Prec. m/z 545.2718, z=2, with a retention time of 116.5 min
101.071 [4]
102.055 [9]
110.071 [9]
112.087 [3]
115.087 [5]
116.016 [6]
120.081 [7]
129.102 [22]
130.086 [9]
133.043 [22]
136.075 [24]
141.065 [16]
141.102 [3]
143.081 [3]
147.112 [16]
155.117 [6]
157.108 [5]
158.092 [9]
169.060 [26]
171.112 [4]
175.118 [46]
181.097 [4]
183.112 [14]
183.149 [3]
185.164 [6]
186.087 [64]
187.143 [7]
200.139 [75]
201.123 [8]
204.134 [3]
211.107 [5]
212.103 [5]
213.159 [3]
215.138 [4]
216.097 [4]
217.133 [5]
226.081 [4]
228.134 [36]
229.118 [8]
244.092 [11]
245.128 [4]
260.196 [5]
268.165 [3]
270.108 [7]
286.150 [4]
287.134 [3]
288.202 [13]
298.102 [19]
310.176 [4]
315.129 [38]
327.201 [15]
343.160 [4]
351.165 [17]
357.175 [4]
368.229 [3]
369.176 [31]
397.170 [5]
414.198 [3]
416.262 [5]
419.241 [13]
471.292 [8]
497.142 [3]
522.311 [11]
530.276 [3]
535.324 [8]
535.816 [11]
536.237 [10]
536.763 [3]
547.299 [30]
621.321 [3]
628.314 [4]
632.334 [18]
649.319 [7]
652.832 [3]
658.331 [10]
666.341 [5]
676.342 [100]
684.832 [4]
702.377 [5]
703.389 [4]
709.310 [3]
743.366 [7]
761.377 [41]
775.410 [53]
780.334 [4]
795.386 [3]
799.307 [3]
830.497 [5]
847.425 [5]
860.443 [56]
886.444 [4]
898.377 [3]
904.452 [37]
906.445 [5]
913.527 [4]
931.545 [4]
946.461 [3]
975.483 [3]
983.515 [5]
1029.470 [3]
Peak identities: no assignments
Candidates, best first: none found
Neutral mass: 1088.529 Da

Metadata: In terms of species, the sample is from Homo sapiens. Protease used: trypsin. The peptide ions were fragmented by HCD.